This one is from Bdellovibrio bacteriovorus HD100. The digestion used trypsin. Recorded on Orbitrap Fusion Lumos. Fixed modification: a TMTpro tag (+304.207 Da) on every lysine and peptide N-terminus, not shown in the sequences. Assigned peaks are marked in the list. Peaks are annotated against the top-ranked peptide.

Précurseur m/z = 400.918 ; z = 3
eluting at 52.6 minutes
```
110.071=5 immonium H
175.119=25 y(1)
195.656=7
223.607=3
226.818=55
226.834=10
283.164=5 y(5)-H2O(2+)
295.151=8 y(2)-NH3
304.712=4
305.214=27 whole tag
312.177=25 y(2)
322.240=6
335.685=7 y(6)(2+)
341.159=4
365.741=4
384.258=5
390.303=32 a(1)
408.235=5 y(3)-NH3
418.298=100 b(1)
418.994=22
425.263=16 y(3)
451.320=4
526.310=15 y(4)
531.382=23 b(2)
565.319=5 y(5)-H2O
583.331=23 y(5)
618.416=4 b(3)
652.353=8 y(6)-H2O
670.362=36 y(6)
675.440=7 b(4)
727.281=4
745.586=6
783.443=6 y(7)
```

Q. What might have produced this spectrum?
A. ILSGTLHR
Assignment confidence: 0.99
Close rivals: none